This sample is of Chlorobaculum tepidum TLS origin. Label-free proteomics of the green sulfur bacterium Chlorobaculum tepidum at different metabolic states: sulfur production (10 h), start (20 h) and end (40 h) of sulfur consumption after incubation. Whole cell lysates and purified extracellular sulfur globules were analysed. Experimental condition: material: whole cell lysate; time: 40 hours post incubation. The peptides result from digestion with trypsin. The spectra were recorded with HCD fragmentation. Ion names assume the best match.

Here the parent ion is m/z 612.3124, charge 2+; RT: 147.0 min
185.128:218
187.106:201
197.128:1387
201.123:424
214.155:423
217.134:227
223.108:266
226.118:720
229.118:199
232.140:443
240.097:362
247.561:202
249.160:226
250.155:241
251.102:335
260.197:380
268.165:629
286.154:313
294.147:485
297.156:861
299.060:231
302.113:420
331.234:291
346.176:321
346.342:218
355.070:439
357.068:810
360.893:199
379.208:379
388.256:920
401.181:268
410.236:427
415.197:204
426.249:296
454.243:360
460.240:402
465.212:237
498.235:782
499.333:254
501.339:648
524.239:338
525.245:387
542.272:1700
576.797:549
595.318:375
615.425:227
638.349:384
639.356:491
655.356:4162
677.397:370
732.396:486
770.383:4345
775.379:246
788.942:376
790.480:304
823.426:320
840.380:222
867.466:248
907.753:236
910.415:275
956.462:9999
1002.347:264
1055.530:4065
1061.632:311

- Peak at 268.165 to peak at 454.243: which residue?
  Measured gap 186.078 versus residue mass 186.079: a match to tryptophan (W).

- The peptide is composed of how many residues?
  It contains 10 residues.

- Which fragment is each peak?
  [(232.140, "y2 +GR"), (379.208, "y3 +F"), (542.272, "y4 +Y"), (655.356, "y5 +I"), (770.383, "y6 +D"), (956.462, "y7 +W"), (1055.530, "y8 +V"), (576.797, "y9++ +P"), (268.165, "b3 +APV"), (454.243, "b4 +W"), (525.245, "y4-NH3"), (250.155, "b3-H2O"), (426.249, "a4"), (197.128, "PV internal"), (201.123, "DI-CO internal"), (229.118, "DI internal"), (286.154, "VW internal"), (302.113, "WD internal"), (401.181, "VWD internal"), (415.197, "WDI internal"), (498.235, "PVWD internal")]

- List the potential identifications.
  APVWDIYFGR
How sure: 99%
Likely interfering peptide: NAPQALIDVADTVTEM[+15.9949]K [z=3] - y2 294.147, y4 524.239, b6 595.318, b8 823.426, y8 910.415